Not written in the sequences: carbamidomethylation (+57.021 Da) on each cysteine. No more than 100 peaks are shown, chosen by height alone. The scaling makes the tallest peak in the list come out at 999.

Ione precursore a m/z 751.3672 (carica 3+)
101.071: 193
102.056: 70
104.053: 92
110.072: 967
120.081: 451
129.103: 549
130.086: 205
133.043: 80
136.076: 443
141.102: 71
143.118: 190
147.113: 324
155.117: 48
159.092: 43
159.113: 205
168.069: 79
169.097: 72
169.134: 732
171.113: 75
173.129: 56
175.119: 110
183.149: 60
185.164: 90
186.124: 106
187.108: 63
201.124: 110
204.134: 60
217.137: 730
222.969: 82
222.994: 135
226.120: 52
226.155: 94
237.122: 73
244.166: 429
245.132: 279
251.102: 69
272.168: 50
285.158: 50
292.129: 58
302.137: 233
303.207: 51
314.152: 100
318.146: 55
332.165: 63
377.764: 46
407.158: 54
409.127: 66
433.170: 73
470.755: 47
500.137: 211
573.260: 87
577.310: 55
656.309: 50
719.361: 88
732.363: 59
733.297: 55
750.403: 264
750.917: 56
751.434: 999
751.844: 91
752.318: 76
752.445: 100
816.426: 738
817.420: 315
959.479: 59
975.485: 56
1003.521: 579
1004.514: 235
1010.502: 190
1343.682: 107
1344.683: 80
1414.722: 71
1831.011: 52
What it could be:
1) IMSVDYQASFVGHPPGSAYPK via the M+1 peak | 90%
PTMs: none | Elemental formula: C103H151N25O30S | Explained intensity: 53% | Protein match: Guanine nucleotide exchange protein SMCR8 (SMCR8, Q8TEV9) | Position in protein: 94-114
Matched peaks:
Imm-H 110.072
y8 816.426
a2 217.137
y1-H2O 129.103
Imm-F 120.081
Imm-Y 136.076
y2 244.166
y1 147.113
b2 245.132
int(SVD) 302.137
int(SV-CO) 159.113
y1-NH3 130.086
Imm-Q 101.071
y10 1010.502
y13 1343.682
b3-H2O 314.152
y2-H2O 226.155
Imm-M 104.053
y7 719.361
y13 M+1 1344.683
int(SV-H2O) 169.097
y14 1414.722
b3 332.165
int(SV) 187.108
int(YQ) 292.129
int(MSV) 318.146
int(DYQ) 407.158

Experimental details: Species of origin: Homo sapiens. The sample: material: liver tissue; method: LC-MS/MS, Q Exactive HF. Digestion of the proteins employed trypsin. Acquired with HCD fragmentation.